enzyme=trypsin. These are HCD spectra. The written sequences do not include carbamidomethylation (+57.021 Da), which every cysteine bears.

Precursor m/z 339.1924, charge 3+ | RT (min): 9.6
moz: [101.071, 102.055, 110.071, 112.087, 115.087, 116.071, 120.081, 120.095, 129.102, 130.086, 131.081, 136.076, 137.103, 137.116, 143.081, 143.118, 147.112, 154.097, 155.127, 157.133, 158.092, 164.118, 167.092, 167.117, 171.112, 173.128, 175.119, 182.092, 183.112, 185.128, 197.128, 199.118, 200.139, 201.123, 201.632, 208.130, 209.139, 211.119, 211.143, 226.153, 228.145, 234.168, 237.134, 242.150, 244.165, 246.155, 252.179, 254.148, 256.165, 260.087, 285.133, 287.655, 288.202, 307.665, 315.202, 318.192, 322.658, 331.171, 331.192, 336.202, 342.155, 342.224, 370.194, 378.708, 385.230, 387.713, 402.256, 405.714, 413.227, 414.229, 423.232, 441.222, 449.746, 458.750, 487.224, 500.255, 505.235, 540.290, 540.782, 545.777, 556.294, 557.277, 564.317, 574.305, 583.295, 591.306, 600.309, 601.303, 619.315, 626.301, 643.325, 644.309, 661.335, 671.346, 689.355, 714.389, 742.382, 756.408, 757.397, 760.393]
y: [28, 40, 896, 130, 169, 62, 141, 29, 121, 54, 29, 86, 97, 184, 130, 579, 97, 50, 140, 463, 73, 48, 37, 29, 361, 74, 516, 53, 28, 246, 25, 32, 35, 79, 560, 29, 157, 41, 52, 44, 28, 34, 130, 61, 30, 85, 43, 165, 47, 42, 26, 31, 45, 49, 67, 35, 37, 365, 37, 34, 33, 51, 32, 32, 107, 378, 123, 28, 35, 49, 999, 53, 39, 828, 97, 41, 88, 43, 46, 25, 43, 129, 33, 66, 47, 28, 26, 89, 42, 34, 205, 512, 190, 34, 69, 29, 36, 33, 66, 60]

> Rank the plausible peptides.
VAALSGDARR
Match probability: 99%

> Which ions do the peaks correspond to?
* 112.087 = Imm-R-17
* 115.087 = internal-AA-28
* 143.081 = internal-AA
* 143.118 = a2
* 157.133 = internal-AL-28
* 158.092 = y1-17
* 171.112 = b2
* 173.128 = internal-LS-28
* 175.119 = y1
* 183.112 = internal-LS-18
* 185.128 = internal-AL
* 201.123 = internal-LS
* 201.632 = y3^2
* 228.145 = internal-AR
* 242.150 = b3
* 256.165 = internal-AAL
* 260.087 = internal-SGD
* 287.655 = y5^2
* 322.658 = y6-17^2
* 331.171 = y6^2
* 378.708 = y7-18^2
* 385.230 = y3-17
* 387.713 = y7^2
* 402.256 = y3
* 414.229 = y8-18^2
* 423.232 = y8^2
* 449.746 = y9-18^2
* 458.750 = y9^2
* 500.255 = y4-17
* 556.294 = y5-18
* 557.277 = y5-17
* 574.305 = y5
* 643.325 = y6-18
* 644.309 = y6-17
* 661.335 = y6
* 756.408 = y7-18
* 757.397 = y7-17

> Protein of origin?
Origin recognition complex subunit 1 (ORC1, Q13415), residues 712 to 721.

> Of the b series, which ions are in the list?
b2 and b3.

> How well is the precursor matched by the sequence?
Calculation gives m/z 339.1930, hence an error of -1.6 ppm.

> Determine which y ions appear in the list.
y1, y3, y5, y6, y7, y8 and y9.